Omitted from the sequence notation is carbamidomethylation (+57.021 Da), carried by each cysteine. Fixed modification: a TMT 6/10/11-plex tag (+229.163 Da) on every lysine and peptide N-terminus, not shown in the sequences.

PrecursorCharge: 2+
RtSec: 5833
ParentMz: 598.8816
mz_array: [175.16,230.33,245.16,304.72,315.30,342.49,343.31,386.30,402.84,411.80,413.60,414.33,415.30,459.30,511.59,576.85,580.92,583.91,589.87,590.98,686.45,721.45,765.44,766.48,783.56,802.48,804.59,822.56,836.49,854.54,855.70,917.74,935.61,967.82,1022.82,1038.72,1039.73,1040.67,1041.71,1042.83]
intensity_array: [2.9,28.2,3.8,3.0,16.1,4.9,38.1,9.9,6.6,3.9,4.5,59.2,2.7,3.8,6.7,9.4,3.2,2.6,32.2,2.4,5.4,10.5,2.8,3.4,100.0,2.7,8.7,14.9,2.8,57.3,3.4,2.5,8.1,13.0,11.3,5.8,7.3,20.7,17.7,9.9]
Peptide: LAPPLTISR
How sure: 0.99
Could also be: none
Molecular formula: C52[13C]4H98N13[15N]O14
Monoisotopic mass: 1195.7491 Da
Precursor error: -0.4 ppm
Bonds covered: 7 of 8
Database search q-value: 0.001
Species: Paratrimastix pyriformis
Assigned peaks: 175.16 (y1), 686.45 (y6), 783.56 (y7), 854.54 (y8), 343.31 (b1), 414.33 (b2), 721.45 (b5), 822.56 (b6), 935.61 (b7), 1022.82 (b8), 245.16 (y2-NH3), 459.30 (y4-NH3), 765.44 (y7-H2O), 766.48 (y7-NH3), 836.49 (y8-H2O), 804.59 (b6-H2O), 917.74 (b7-H2O), 315.30 (a1), 386.30 (a2), 589.87 (p-H2O++), 415.30 (b2 M+1), 855.70 (y8 M+1)

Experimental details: The sample derives from Paratrimastix pyriformis. The sample: material: cells; tmt channels: differential centrifugation subcellular fractions (LOPIT). Peptides were produced with trypsin as the protease. Acquisition details: instrument Orbitrap Fusion, fragmentation CID. Expect fragment mass errors of up to 0.5 m/z.